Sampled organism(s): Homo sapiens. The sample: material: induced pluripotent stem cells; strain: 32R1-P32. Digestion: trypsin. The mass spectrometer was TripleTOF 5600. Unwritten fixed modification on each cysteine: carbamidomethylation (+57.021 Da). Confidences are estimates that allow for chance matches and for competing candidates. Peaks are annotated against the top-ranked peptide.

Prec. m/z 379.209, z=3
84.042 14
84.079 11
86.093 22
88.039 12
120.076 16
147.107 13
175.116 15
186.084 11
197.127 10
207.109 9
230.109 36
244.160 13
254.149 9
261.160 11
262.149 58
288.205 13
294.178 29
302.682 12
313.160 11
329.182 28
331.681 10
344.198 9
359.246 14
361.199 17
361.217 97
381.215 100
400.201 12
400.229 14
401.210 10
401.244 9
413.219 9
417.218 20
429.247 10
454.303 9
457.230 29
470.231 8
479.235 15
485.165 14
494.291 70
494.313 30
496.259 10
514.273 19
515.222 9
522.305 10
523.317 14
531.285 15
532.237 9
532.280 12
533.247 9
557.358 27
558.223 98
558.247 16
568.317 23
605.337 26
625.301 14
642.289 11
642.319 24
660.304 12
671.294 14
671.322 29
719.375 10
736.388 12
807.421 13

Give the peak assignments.
294.178 = y2 +FK | 381.215 = y3 +S | 494.291 = y4 +L | 736.388 = y7 +GGQ | 807.421 = y8 +A | 230.109 = b2 +TQ | 329.182 = b3 +V | 457.230 = b5 +AG | 642.319 = b7 +GQ | 605.337 = y5-NH3 | 331.681 = y6-NH3 2+ | 719.375 = y7-NH3 | 496.259 = b6-H2O | 625.301 = b7-NH3 | 186.084 = internal-AGG | 84.042 = imm. Q-NH3 | 84.079 = imm. K-NH3 | 86.093 = imm. L/I | 120.076 = imm. F

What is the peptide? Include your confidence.
TQVAGGQLSFK - 99%

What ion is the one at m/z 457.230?
The peak at m/z 457.230 is b5: the first 5 residues (TQVAG), charge 1+.

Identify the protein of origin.
Ran GTPase-activating protein 1 (RANGAP1, P46060), residues 16 to 26.

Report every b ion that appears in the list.
b2, b3, b5 and b7.